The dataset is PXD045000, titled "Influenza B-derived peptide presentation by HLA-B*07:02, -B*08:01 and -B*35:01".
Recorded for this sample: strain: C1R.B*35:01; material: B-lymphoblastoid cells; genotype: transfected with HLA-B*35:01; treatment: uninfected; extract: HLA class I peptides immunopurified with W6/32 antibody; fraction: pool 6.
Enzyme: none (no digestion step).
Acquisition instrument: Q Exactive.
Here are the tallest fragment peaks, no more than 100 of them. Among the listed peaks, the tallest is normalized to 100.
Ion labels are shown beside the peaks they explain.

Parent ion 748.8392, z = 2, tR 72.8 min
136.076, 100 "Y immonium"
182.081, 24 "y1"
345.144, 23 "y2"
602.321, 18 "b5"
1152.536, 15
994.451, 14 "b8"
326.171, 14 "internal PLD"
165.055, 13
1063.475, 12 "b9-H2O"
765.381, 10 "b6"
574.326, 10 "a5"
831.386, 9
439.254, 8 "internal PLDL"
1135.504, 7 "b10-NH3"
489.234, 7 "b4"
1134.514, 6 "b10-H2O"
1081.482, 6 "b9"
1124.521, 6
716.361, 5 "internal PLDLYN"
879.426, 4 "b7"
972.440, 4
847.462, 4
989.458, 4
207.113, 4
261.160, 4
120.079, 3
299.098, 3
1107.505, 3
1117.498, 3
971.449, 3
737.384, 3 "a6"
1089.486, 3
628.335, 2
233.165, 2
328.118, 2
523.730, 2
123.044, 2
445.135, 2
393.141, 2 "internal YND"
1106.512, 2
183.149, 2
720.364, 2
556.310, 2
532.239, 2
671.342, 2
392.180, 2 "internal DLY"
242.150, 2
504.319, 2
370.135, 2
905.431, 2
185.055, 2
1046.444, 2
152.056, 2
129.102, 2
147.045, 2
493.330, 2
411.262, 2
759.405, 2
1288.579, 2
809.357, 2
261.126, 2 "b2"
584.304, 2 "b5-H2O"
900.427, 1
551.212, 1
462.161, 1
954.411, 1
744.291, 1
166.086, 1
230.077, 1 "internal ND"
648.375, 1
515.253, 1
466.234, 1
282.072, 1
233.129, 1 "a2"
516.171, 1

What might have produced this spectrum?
{"YPLDLYNDSAYY": "98%"}

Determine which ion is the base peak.
That peak, m/z 136.076, is Y immonium: the immonium ion of tyrosine.

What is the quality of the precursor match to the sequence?
theoretical_mz=748.8326; error=+8.8 ppm.